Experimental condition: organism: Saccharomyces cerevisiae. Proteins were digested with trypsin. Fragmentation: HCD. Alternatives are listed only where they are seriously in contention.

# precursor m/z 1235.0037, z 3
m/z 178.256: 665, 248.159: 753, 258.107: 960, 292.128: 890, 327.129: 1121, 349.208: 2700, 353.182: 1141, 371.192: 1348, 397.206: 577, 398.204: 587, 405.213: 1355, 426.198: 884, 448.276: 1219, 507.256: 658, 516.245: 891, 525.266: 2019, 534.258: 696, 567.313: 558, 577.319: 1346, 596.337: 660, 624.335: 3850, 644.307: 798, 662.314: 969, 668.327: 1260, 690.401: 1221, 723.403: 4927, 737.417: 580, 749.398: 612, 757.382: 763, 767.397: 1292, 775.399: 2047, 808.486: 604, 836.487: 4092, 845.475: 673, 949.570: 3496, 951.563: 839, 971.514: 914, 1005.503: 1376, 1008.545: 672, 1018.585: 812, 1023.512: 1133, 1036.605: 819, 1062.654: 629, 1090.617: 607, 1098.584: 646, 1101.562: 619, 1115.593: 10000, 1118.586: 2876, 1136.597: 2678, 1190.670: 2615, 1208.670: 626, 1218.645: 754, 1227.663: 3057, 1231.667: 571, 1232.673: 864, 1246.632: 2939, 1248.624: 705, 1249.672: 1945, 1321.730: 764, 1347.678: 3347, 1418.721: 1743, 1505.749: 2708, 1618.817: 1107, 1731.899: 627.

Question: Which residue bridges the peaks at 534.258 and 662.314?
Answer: The match is glutamine (Q): gap 128.056, residue mass 128.059.

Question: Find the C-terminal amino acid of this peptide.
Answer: Lysine (K)

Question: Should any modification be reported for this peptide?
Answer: No, none.

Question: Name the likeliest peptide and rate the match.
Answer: EQIYQIFTLLPPTTQVVLLSATMPNDVLEVTTK [almost certain]

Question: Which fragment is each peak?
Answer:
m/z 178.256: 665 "?", 248.159: 753 "y(2)", 258.107: 960 "b(2)", 292.128: 890 "YQ internal", 327.129: 1121 "PND internal", 349.208: 2700 "y(3)", 353.182: 1141 "b(3)-H2O", 371.192: 1348 "b(3)", 397.206: 577 "PPTT internal", 398.204: 587 "?", 405.213: 1355 "QIY internal", 426.198: 884 "PNDV internal", 448.276: 1219 "y(4)", 507.256: 658 "?", 516.245: 891 "b(4)-H2O", 525.266: 2019 "PPTTQ internal", 534.258: 696 "b(4)", 567.313: 558 "?", 577.319: 1346 "y(5)", 596.337: 660 "?", 624.335: 3850 "PPTTQV internal", 644.307: 798 "b(5)-H2O", 662.314: 969 "b(5)", 668.327: 1260 "PNDVLE internal", 690.401: 1221 "y(6)", 723.403: 4927 "?", 737.417: 580 "?", 749.398: 612 "?", 757.382: 763 "b(6)-H2O", 767.397: 1292 "?", 775.399: 2047 "b(6)", 808.486: 604 "?", 836.487: 4092 "?", 845.475: 673 "?", 949.570: 3496 "?", 951.563: 839 "?", 971.514: 914 "?", 1005.503: 1376 "b(8)-H2O", 1008.545: 672 "?", 1018.585: 812 "?", 1023.512: 1133 "b(8)", 1036.605: 819 "?", 1062.654: 629 "?", 1090.617: 607 "?", 1098.584: 646 "?", 1101.562: 619 "?", 1115.593: 10000 "y(10)", 1118.586: 2876 "b(9)-H2O", 1136.597: 2678 "b(9)", 1190.670: 2615 "?", 1208.670: 626 "?", 1218.645: 754 "y(23)-H2O++", 1227.663: 3057 "y(23)++", 1231.667: 571 "b(10)-H2O", 1232.673: 864 "b(10)-H2O 13C", 1246.632: 2939 "y(11)", 1248.624: 705 "?", 1249.672: 1945 "b(10)", 1321.730: 764 "?", 1347.678: 3347 "y(12)", 1418.721: 1743 "y(13)", 1505.749: 2708 "y(14)", 1618.817: 1107 "?", 1731.899: 627 "?".